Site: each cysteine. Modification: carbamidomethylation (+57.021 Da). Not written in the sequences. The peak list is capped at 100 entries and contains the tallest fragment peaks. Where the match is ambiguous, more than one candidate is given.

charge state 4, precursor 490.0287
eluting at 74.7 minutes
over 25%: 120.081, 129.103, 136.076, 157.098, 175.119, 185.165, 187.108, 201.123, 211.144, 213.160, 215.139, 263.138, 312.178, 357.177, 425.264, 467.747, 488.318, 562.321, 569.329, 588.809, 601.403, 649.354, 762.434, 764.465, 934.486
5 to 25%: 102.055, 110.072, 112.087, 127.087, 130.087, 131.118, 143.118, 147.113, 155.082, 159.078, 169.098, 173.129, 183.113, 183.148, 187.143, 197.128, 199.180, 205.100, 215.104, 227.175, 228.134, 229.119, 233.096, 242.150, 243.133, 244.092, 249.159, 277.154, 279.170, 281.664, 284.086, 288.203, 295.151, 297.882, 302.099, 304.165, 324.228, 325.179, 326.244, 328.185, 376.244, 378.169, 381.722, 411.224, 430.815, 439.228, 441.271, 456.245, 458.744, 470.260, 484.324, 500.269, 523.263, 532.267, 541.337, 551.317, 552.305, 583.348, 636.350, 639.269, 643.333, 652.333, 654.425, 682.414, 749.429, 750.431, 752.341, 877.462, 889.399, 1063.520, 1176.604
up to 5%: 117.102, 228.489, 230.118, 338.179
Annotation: 175.119: y1, 312.178: y2, 425.264: y3, 562.321: y4, 281.664: y4²⁺, 649.354: y5, 325.179: y5²⁺, 762.434: y6, 381.722: y6²⁺, 877.462: y7, 934.486: y8, 467.747: y8²⁺, 1063.520: y9, 532.267: y9²⁺, 1176.604: y10, 588.809: y10²⁺, 213.160: b2, 326.244: b3, 569.329: b5, 682.414: b6, 295.151: y2-NH3, 458.744: y8-H2O²⁺, 523.263: y9-H2O²⁺, 551.317: b5-H2O, 552.305: b5-NH3, 185.165: a2, 541.337: a5, 173.129: internal LS-CO, 183.113: internal LS-H2O, 199.180: internal LI-CO, 201.123: internal LS, 215.139: internal LE-CO, 227.175: internal LI, 229.119: internal DL, 242.150: internal IQ, 243.133: internal LE, 244.092: internal QD, 284.086: internal EGD-H2O, 302.099: internal EGD, 328.185: internal DLV, 338.179: internal LSH, 357.177: internal IQD, 441.271: internal DLVL, 456.245: internal QDLV, 470.260: internal LIQD, 102.055: imm E, 110.072: imm H, 112.087: imm R-NH3
Candidate: VLIQDLVLEGDLSHIHR
Reliability: 0.99
Modifications: none
Calculated mass: 1956.0793 Da
Mass error: +3.3 ppm
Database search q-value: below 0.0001
From protein: Protection of telomeres protein 1 (POT1, Q9NUX5)
Protein's organism: Homo sapiens
Residues whose order the peaks leave open: V1-L2, Q4-D5

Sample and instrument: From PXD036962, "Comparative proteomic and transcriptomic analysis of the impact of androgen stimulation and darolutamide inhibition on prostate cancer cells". The sample originates from Homo sapiens. The sample: strain: VCaP; material: prostate cancer cell line. Enzyme: trypsin. Fragmentation was carried out by HCD, with Q Exactive Plus as the instrument.